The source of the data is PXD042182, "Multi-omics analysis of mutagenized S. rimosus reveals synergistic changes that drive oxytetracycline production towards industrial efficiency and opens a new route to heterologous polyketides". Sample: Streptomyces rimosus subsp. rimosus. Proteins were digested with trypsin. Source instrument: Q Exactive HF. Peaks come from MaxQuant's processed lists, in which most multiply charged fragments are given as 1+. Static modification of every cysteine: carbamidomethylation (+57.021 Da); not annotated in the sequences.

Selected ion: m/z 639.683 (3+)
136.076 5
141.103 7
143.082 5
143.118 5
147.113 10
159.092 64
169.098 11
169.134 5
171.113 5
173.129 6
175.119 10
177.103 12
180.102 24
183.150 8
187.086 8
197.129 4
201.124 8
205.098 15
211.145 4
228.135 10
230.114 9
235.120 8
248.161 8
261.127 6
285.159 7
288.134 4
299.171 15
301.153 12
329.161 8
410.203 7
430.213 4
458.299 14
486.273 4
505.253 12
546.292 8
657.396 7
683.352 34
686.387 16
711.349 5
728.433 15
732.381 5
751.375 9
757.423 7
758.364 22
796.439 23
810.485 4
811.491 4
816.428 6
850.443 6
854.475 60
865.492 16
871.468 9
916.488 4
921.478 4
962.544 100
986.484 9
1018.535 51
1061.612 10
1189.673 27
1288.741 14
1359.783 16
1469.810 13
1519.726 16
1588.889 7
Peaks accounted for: 147.11 (y1+) | 248.16 (y2+) | 458.30 (y4+) | 657.40 (y6+) | 728.43 (y7+) | 865.49 (y8+) | 962.54 (y9+) | 1061.61 (y10+) | 1189.67 (y12+) | 1288.74 (y13+) | 1359.78 (y14+) | 1588.89 (y16+) | 143.08 (b2+) | 329.16 (b3+) | 430.21 (b4+) | 711.35 (b7-NH3+) | 228.14 (internal AVG) | 299.17 (internal QAV) | 301.15 (internal TQA) | 505.25 (internal PHAAQ) | 159.09 (imm. W)
Interpretation: AAWTQAVGAVPHAAQPLTK, 99%
Calculated mass: 1916.0268 Da; Intensity explained: 44%; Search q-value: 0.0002; Protein: Xylulose kinase (xylB3, A0ABY3Z861); Position in protein: 111-129